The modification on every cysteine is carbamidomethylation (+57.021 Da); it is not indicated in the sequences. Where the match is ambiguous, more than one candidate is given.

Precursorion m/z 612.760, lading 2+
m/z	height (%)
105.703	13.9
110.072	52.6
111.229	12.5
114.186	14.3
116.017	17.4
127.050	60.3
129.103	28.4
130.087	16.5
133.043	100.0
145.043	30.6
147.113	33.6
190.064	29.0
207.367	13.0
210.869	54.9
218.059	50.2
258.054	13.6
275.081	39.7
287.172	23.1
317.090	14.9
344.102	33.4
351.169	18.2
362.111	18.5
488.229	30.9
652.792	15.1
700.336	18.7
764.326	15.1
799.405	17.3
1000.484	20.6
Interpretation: CGGSVFEHGM[Oxidation]K (prob. 99%)
Mods: oxidation on M10 | Chemical formula: C50H77N15O17S2 | Matched intensity: 68% | Bonds covered: 7 of 10 | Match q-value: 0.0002 | Protein: DNA topoisomerase (topB, Q0K5G1)
Labelled peaks: 133.043 is a1 | 110.072 is imm. H | 218.059 is b2 | 275.081 is b3 | 147.113 is y1 | 344.102 is b4-H2O | 488.229 is y4 | 190.064 is a2 | 129.103 is y1-H2O | 287.172 is y3-CH4SO | 1000.484 is y10-CH4SO | 700.336 is y6-CH4SO | 362.111 is b4 | 351.169 is y3 | 799.405 is y7-CH4SO | 130.087 is y1-NH3 | 764.326 is y6

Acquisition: The analysed material came from Cupriavidus necator H16. Promoter pull-down assays with crude protein extracts of a Ralstonia eutropha (Cupriavidus necator) H16-derived PHA copolymer-producing strain were used to find putative transcriptional regulators of the phasin gene phaP1 and the depolymerase genes phaZ3 and phaZ5. Extracts came from the growth phase (24 h, basal PHA) and the PHA-accumulation phase (72 h) on canola oil. Conditions of this sample: strain: Re2058/pCB113 (derived from H16); material: promoter pull-down eluate from crude protein extract; medium: mineral salts medium with canola oil and urea; treatment: promoter DNA pull-down. Digestion enzyme: trypsin. The experiment used Q Exactive HF as its mass spectrometer. Where isotope peaks gave a fragment's charge, it was converted to its singly charged m/z.